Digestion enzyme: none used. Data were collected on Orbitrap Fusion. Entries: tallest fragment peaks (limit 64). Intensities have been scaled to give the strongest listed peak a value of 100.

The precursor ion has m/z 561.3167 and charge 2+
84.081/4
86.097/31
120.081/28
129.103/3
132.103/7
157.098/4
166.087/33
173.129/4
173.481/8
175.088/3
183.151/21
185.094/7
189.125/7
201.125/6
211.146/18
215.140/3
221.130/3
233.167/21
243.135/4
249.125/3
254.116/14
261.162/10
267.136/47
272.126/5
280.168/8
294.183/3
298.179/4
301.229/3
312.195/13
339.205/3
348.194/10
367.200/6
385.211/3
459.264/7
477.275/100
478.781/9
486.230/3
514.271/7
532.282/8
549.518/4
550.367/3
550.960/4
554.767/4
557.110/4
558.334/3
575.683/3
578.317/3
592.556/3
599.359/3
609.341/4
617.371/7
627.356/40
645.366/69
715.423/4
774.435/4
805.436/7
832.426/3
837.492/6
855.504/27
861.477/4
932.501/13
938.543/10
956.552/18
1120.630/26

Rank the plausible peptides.
FISPSIPITF 99%

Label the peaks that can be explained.
477.275 y4; 645.366 b6; 267.136 y2; 627.356 b6-H2O; 166.087 y1; 86.097 Imm-L/I; 120.081 Imm-F; 855.504 b8; 183.151 internal IP-CO; 233.167 a2; 956.552 b9; 211.146 internal IP; 254.116 internal SPS-H2O; 312.195 internal PIT; 261.162 b2; 938.543 b9-H2O; 348.194 b3; 280.168 internal ISP-H2O; 532.282 b5; 617.371 a6; 185.094 internal SP; 514.271 b5-H2O; 459.264 y4-H2O; 201.125 internal IS; 837.492 b8-H2O; 272.126 internal SPS; 298.179 internal ISP; 861.477 y8; 173.129 internal IS-CO; 157.098 internal SP-CO; 249.125 y2-H2O; 294.183 internal PIT-H2O; 385.211 internal ISPS; 215.140 internal IT